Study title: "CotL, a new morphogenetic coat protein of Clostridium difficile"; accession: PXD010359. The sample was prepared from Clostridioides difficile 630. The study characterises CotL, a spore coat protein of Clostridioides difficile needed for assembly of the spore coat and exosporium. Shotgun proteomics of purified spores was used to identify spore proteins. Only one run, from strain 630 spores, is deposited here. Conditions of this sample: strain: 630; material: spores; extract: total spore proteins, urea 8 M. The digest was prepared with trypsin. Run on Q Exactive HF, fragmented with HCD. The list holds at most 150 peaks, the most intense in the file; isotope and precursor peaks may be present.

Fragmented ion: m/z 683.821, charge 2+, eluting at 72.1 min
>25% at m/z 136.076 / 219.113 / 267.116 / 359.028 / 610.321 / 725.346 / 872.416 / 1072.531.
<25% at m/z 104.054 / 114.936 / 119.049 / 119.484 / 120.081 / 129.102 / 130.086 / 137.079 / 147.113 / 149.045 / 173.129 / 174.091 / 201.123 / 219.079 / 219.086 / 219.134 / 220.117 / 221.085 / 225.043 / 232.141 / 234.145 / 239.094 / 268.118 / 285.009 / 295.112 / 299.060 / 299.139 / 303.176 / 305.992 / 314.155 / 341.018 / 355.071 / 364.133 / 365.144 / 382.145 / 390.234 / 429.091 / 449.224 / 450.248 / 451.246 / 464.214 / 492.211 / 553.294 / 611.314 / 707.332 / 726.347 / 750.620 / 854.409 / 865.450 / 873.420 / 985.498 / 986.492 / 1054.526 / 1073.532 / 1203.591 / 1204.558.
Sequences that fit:
#1 YMSLFN(+0.98)GYGVSK (confidence 0.99)
Formula: C63H91N13O19S
Monoisotopic mass: 1365.6275 Da
Backbone bonds with an ion: 9 of 11
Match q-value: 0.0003
Protein: Hydrolase (CD630_28640, Q183V0)
Protein positions: 105-116
Taxon: Clostridioides difficile
Observed mass: 1365.627 Da
Order not shown by the fragments: Y1-M2, G9-V10
Ion assignments:
- 147.11: y1
- 234.15: y2
- 390.23: y4
- 553.29: y5
- 610.32: y6
- 725.35: y7
- 872.42: y8
- 985.50: y9
- 1072.53: y10
- 295.11: b2
- 382.15: b3
- 129.10: y1-H2O
- 130.09: y1-NH3
- 707.33: y7-H2O
- 854.41: y8-H2O
- 1054.53: y10-H2O
- 364.13: b3-H2O
- 267.12: a2
- 173.13: internal-SL-CO
- 201.12: internal-SL
- 219.08: internal-MS
- 104.05: immonium M
- 120.08: immonium F
- 136.08: immonium Y
- 137.08: immonium Y iso1
- 268.12: a2 iso1
- 726.35: y7 iso1
- 873.42: y8 iso1
- 1073.53: y10 iso1